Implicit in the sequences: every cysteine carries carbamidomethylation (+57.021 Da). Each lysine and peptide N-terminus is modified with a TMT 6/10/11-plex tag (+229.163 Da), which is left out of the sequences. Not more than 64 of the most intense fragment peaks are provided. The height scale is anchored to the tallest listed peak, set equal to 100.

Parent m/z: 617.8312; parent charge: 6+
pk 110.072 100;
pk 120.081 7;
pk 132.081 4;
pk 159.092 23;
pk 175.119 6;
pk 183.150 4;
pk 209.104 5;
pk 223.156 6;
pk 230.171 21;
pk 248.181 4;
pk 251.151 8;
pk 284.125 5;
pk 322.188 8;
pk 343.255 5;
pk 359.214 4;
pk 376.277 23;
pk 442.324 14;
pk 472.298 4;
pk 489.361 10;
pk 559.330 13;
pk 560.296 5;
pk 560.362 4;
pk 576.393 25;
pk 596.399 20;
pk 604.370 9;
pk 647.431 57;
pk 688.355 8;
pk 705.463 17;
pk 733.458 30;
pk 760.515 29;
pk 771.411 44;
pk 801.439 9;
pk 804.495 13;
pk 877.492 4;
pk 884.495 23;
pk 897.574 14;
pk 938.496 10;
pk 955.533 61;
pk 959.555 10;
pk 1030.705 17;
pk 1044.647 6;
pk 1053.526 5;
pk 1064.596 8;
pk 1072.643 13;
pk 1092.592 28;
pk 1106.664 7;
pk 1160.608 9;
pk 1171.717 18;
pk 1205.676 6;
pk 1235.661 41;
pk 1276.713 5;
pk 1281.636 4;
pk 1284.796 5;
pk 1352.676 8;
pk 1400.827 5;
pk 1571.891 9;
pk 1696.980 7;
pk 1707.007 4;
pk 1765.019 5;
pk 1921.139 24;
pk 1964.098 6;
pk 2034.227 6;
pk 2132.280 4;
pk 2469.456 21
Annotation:
175.119  y1
322.188  y2
560.296  y4
688.355  y5
801.439  y6
938.496  y7
1053.526  y8
1281.636  y10
1352.676  y11
343.255  b1
442.324  b2
596.399  b4
733.458  b5
804.495  b6
1964.098  b17
705.463  a5
284.125  PGE internal
110.072  imm(H)
120.081  imm(F)
159.092  imm(W)
230.171  intact tag
Possible peptides:
  LVPGHAPGEPQLRPVGELSWADIDHLQTHFR (confidence 99%)
Mods: only the fixed ones; Calculated monoisotopic mass: 3700.9429 Da; Matched intensity: 35%; Bonds covered: 15 of 30; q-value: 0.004; Protein: Hyaluronidase-2 (HYAL2, Q12891); Measured neutral mass: 3700.944 Da; Residues whose order the peaks leave open: P3-G4, P7-E17, L18-W20, D22-I23, T28-H29

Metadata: The sample material stems from Homo sapiens. The sample: strain: iPSC line with NKX2-1 GFP and SFTPC tdTomato reporters; material: iPSC-derived alveolar epithelial type 2 cells; genotype: doxycycline-inducible KRAS G12D in AAVS1; extract: whole proteome; tmt mix: doxycycline vs vehicle. The protease used was trypsin. For these measurements the instrument was Q Exactive HF-X. Multiply charged fragments may be listed at their singly charged m/z, since the data were charge-deconvoluted.